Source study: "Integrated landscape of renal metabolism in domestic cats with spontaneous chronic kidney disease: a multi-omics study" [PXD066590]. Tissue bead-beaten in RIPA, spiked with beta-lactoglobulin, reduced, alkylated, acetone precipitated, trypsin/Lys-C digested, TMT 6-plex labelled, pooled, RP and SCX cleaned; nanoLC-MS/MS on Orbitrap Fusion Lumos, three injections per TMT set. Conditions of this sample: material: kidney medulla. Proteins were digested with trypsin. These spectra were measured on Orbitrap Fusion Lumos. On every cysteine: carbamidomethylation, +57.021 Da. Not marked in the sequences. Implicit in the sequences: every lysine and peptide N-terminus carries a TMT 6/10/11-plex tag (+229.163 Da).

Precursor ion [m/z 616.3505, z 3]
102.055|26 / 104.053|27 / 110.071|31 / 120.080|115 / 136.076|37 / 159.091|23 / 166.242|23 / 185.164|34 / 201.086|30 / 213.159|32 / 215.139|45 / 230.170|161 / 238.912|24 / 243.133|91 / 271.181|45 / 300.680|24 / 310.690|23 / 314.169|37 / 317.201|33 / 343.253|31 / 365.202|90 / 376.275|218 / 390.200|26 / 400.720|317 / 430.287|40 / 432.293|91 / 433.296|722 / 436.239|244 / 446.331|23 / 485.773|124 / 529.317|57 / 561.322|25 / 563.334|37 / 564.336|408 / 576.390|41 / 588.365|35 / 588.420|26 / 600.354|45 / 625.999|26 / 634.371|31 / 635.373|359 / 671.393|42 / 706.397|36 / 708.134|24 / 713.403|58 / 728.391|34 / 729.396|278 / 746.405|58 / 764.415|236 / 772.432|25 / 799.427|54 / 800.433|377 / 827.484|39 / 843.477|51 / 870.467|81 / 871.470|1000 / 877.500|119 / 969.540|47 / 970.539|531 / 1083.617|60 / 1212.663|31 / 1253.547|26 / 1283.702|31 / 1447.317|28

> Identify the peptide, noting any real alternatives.
#1 IGEAEAAVIEAMGK (prob. 99%)

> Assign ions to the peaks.
E immonium: 102.055
M immonium: 104.053
int. VI-CO: 185.164
int. EA: 201.086
int. VI: 213.159
int. IE-CO: 215.139
cleaved tag: 230.170
int. IE: 243.133
int. IEA: 314.169
b1: 343.253
y1: 376.275
y2: 433.296
b3: 529.317
y3: 564.336
b4: 600.354
y4: 635.373
b5: 729.396
y5-H2O: 746.405
y5: 764.415
b6: 800.433
a7: 843.477
b7: 871.470
y6: 877.500
b8: 970.539
b9: 1083.617
b10: 1212.663
b11: 1283.702

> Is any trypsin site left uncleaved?
The peptide contains none.